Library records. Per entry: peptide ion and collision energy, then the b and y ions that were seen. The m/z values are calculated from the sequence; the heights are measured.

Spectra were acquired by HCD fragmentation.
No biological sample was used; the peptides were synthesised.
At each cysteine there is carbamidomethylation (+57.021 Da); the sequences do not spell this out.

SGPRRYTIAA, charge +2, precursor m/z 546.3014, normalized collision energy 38
145.061 14 b2
161.092 100 y2
274.176 7 y3
277.662 28 b5 2+
359.193 8 b6 2+
398.215 7 b4
409.717 40 b7 2+
425.748 2 y7 2+
466.259 26 b8 2+
474.275 13 y8 2+
501.778 45 b9 2+
502.785 15 y9 2+
538.287 18 y5
554.316 6 b5
694.388 11 y6
931.511 5 b8

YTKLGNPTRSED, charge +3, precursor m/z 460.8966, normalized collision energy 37
134.045 14 y1
265.118 7 b2
352.664 35 y6 2+
506.221 21 y4
506.297 5 b4
558.786 6 y10 2+
563.319 18 b5
607.268 58 y5
609.310 2 y11 2+
677.362 4 b6
704.321 100 y6
818.364 4 y7
875.385 30 y8
988.469 29 y9

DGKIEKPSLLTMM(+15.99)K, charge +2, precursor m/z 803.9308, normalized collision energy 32
147.113 23 y1
294.148 52 y2
301.151 69 b3
414.235 100 b4
425.189 24 y3
468.748 3 y8 2+
526.236 30 y4
543.277 70 b5
591.840 4 b11 2+
639.320 11 y5
653.859 2 y11 2+
657.360 4 b12 2+
671.372 26 b6
717.907 5 y12 2+
730.878 5 b13 2+
746.417 17 y13 2+
752.404 3 y6
768.425 3 b7
839.437 3 y7
855.457 9 b8
936.489 69 y8
968.541 8 b9
1064.584 23 y9
1081.625 16 b10
1182.673 11 b11
1193.627 30 y10
1306.711 14 y11
1313.713 12 b12

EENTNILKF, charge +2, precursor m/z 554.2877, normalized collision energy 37
166.086 44 y1
259.092 15 b2
294.181 100 y2
373.135 3 b3
407.265 27 y3
474.183 1 b4
520.349 8 y4
588.226 5 b5
634.392 12 y5
701.310 4 b6
735.440 7 y6
849.483 14 y7

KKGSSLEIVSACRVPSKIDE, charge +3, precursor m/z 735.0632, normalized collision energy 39
129.102 100 b2 2+
148.060 13 y1
257.197 10 b2
263.087 18 y2
365.708 3 b7 2+
376.171 2 y3
401.251 2 b4
422.250 1 b8 2+
488.283 3 b5
504.266 4 y4
601.367 4 b6
688.351 7 y6
708.885 4 b13 2+
730.409 17 b7
758.419 2 b14 2+
843.493 11 b8
850.462 4 b16 2+
914.509 3 b17 2+
942.562 2 b9
943.521 2 y8
1103.551 3 y9
1174.589 3 y10
1260.662 1 b12
1261.620 10 y11
1360.689 4 y12

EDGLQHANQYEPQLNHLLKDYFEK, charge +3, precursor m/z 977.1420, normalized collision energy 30
147.113 28 y1
276.155 30 y2
302.098 23 b3
415.182 10 b4
423.224 21 y3
497.223 10 b9 2+
543.241 5 b5
586.287 50 y4
596.822 18 y9 2+
653.843 6 y10 2+
680.300 31 b6
701.314 14 y5
710.385 18 y11 2+
751.337 26 b7
822.941 100 y13 2+
829.409 32 y6
937.924 18 b16 2+
942.493 33 y7
968.994 23 y15 2+
993.438 22 b9
994.466 26 b17 2+
1033.023 7 y16 2+
1055.577 38 y8
1090.045 38 y17 2+
1125.563 37 y18 2+
1156.502 23 b10
1172.569 15 b20 2+
1192.636 23 y9
1194.093 34 y19 2+
1285.544 49 b11
1306.679 23 y10
1419.763 7 y11
1644.874 22 y13

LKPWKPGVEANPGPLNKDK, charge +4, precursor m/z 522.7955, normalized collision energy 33
147.113 21 y1
242.186 63 b2
262.140 12 y2
357.711 35 y6 2+
386.222 4 y7 2+
390.235 9 y3
434.748 98 y8 2+
479.256 10 y14 3+
491.769 10 y9 2+
504.278 25 y4
521.954 6 y15 3+
527.288 6 y10 2+
553.821 3 b10 2+
591.809 6 y11 2+
610.843 34 b11 2+
616.332 97 y17 3+
641.344 6 y12 2+
669.854 8 y13 2+
714.414 83 y6
718.381 100 y14 2+
771.436 32 y7
782.428 37 y15 2+
868.489 74 y8
875.468 11 y16 2+
982.532 5 y9
1053.569 5 y10